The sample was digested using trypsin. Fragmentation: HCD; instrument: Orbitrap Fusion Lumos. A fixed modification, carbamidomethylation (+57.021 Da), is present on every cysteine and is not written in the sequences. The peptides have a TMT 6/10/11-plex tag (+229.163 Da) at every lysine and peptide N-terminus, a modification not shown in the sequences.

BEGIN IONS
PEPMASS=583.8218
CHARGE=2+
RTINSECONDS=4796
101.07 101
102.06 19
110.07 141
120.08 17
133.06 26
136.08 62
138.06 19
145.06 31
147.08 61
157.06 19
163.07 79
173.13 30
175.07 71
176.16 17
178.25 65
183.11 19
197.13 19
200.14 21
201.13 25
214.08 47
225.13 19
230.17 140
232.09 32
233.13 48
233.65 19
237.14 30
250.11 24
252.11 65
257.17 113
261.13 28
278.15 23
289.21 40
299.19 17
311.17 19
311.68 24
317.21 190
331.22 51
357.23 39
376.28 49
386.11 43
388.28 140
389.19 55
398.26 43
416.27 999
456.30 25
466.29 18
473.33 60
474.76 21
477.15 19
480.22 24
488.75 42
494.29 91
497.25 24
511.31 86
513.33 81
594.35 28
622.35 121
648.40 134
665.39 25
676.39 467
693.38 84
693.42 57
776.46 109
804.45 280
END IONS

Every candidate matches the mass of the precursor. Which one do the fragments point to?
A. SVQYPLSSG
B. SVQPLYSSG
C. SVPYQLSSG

C
Tally of matched b and y ions: 5 for A, 4 for B and 7 for C.

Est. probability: 99%
Fragment matches:
101.07  Q immonium
136.08  Y immonium
145.06  y2-H2O
147.08  internal SS-CO
157.06  internal SS-H2O
163.07  y2
173.13  internal LS-CO
175.07  internal SS
183.11  internal LS-H2O
197.13  internal VP
201.13  internal LS
230.17  whole tag
232.09  y3-H2O
233.13  internal PY-CO
250.11  y3
261.13  internal PY
289.21  a1
317.21  b1
388.28  a2
389.19  internal PYQ
398.26  b2-H2O
416.27  b2
513.33  b3
648.40  a4
676.39  b4
776.46  a5
804.45  b5